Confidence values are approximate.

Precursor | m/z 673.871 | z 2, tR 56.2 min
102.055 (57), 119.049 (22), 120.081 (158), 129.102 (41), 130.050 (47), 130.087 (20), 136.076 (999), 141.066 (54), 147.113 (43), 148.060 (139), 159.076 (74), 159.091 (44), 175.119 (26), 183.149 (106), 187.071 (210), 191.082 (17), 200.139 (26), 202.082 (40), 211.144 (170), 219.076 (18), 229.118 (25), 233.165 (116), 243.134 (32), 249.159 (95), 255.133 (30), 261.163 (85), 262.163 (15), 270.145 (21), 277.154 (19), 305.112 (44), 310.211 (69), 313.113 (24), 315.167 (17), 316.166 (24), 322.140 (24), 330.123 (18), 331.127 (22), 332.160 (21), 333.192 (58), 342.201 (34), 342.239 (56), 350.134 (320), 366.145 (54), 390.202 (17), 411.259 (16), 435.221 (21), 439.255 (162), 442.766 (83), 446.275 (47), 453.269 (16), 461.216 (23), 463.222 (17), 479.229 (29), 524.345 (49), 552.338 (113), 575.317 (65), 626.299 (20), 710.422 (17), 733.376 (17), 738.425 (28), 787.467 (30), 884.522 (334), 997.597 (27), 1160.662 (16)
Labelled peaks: imm(E) (102.055), y1-H2O (129.102), y1-NH3 (130.087), imm(Y) (136.076), y1 (147.113), a2 (159.076), imm(W) (159.091), internal LP-CO (183.149), b2 (187.071), internal LP (211.144), internal VE (229.118), internal EL (243.134), internal YL-CO (249.159), internal YL (277.154), internal PLV (310.211), y2-NH3 (316.166), a3 (322.140), y2 (333.192), internal LVE (342.201), b3 (350.134), a4 (435.221), internal PLVE (439.255), y7²⁺ (442.766), y3 (446.275), b4 (463.222), internal PLVEL (552.338), y4 (575.317), y6 (787.467), y7 (884.522), y8 (997.597), y9 (1160.662)
What it could be:
* GEYLPLVELWK [very high, 99%]
PTMs: none; Matched intensity: 72%; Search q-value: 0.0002

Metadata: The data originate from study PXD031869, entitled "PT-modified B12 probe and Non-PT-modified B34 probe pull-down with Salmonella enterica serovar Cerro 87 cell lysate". The sample under study is from Salmonella enterica subsp. enterica serovar Cerro. Experimental condition: strain: Cerro 87; material: cell lysate pull-down; medium: LB; treatment: PT-modified DNA probe B12 pull-down. The proteins were cleaved with trypsin. Instrument: Q Exactive.